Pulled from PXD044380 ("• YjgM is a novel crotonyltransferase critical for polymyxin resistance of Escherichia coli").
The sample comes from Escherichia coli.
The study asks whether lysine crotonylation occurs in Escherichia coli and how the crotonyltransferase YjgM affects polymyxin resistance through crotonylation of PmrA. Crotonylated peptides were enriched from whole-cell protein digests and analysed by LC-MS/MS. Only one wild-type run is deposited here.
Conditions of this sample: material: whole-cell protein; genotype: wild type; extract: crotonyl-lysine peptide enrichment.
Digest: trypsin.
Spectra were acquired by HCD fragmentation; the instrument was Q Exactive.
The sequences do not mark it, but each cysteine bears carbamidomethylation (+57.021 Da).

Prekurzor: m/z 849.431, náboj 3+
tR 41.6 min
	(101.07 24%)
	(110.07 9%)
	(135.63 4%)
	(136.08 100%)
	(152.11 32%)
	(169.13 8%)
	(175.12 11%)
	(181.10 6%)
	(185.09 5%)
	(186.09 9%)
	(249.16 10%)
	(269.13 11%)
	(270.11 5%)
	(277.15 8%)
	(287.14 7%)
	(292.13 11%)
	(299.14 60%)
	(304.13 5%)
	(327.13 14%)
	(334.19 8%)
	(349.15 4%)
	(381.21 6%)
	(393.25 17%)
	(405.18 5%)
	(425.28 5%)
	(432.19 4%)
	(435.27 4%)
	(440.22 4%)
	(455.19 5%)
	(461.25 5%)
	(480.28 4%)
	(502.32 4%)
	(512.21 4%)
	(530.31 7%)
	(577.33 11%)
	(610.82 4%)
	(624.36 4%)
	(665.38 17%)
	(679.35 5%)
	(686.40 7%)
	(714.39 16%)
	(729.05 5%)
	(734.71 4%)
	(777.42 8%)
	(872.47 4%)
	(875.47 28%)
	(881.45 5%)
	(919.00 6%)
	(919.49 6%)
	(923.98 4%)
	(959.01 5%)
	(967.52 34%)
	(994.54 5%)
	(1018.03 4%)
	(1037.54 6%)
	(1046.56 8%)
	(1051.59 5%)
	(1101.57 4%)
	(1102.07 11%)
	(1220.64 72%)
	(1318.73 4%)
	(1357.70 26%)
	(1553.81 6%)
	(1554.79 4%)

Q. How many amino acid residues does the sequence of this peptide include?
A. 21 residues long.

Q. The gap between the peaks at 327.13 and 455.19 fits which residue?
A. Gap: 128.06 | Match: glutamine (Q) | Residue mass: 128.06

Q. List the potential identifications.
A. YYQGTPSPVK[Crotonyl]HPELTDMVIFR
How sure: 99%

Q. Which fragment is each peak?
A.
| m/z | ion |
|---|---|
| 101.07 | Q immonium |
| 110.07 | H immonium |
| 136.08 | Y immonium |
| 175.12 | y_1 |
| 185.09 | int. PS |
| 186.09 | int. QG |
| 269.13 | int. QGT-H2O |
| 287.14 | int. QGT |
| 292.13 | int. YQ |
| 299.14 | a_2 |
| 327.13 | b_2 |
| 334.19 | int. K[Crotonyl]H |
| 349.15 | int. YQG |
| 381.21 | int. PSPV |
| 393.25 | int. PVK[Crotonyl] |
| 435.27 | y_3 |
| 455.19 | b_3 |
| 480.28 | int. SPVK[Crotonyl] |
| 512.21 | b_4 |
| 530.31 | int. PVK[Crotonyl]H |
| 577.33 | int. PSPVK[Crotonyl] |
| 610.82 | y_10^2 |
| 665.38 | y_5 |
| 679.35 | y_11^2 |
| 714.39 | int. PSPVK[Crotonyl]H |
| 777.42 | y_12^2 |
| 875.47 | y_14^2 |
| 881.45 | y_7 |
| 959.01 | y_16-NH3^2 |
| 967.52 | y_16^2 |
| 994.54 | y_8 |
| 1018.03 | y_17^2 |
| 1037.54 | y_18-H2O^2 |
| 1046.56 | y_18^2 |
| 1101.57 | y_19-H2O^2 |
| 1102.07 | y_19-NH3^2 |
| 1220.64 | y_10 |
| 1357.70 | y_11 |
| 1553.81 | y_12 |

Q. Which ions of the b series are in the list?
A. b2, b3 and b4.